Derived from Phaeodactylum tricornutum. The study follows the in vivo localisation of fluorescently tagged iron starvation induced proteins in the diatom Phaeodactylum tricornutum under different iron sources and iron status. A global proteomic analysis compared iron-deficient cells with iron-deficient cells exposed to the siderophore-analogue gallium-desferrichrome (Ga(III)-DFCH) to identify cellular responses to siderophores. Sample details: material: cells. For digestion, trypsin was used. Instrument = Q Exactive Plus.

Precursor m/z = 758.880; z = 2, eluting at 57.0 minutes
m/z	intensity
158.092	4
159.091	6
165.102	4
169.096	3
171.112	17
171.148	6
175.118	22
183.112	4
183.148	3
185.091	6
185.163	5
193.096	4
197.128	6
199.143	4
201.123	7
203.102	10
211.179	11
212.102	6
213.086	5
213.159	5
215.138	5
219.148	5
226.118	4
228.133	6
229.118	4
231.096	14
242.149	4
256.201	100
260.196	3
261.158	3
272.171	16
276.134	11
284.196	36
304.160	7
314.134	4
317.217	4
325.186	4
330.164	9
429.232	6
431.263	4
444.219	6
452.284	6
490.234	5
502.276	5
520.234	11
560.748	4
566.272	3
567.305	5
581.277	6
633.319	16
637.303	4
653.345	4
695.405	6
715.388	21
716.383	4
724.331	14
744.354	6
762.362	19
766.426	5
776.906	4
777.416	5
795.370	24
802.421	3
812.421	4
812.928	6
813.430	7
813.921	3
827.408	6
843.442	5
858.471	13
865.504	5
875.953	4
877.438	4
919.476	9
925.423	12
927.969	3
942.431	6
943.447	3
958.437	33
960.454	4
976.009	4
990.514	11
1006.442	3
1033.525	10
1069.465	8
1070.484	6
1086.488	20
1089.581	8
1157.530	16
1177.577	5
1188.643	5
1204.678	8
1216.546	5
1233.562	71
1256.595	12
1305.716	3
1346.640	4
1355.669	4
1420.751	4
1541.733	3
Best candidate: [Carbamidomethyl]-LIFQYASFNNSR (0.80); or another sequence or form (0.20)
Labelled peaks: 158.092 (y1-NH3), 171.112 (b1), 175.118 (y1), 256.201 (a2), 261.158 (int(IF)), 276.134 (int(FQ)), 284.196 (b2), 431.263 (b3), 490.234 (y4), 637.303 (y5), 724.331 (y6), 795.370 (y7), 958.437 (y8), 1069.465 (y9-NH3), 1086.488 (y9), 1233.562 (y10), 1346.640 (y11)